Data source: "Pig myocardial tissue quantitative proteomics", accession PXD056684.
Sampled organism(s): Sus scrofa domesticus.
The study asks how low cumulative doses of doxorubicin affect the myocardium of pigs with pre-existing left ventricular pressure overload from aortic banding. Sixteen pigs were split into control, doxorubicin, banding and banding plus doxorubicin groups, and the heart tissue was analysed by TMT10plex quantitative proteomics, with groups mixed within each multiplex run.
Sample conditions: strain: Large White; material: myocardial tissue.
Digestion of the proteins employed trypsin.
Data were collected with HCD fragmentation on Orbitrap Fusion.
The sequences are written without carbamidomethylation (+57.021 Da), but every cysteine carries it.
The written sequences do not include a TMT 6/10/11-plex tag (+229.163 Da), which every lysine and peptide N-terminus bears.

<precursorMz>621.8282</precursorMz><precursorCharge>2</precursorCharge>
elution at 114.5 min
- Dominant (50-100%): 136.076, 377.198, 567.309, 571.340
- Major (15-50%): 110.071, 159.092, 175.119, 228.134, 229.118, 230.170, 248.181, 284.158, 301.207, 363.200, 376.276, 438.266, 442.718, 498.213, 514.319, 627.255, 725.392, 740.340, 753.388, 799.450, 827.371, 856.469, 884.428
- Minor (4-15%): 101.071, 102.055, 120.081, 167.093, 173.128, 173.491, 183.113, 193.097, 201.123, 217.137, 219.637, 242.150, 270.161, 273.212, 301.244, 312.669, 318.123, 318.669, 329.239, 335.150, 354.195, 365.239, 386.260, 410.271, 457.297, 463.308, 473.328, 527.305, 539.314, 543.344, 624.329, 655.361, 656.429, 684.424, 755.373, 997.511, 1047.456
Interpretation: AHEWMLQV, good
PTMs: only the fixed ones; Formula: C54[13C]4H88N13[15N]O14S; Error: -0.9 ppm; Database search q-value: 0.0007; Protein match: Branched-chain-amino-acid aminotransferase, mitochondrial (BCAT2, A0A8D1P2D0); Measured neutral mass: 1241.642 Da; Stretches of unproven order: Q7-V8
Ions assigned:
immonium Q 101.071
immonium E 102.055
immonium H 110.071
immonium W 159.092
y2-H2O 228.134
y2-NH3 229.118
cleaved tag 230.170
a1 273.212
b1 301.207
b4²⁺ 377.198
a2 410.271
b2 438.266
b5²⁺ 442.718
a3 539.314
b3 567.309
a4 725.392
b4 753.388
b5 884.428
b6 997.511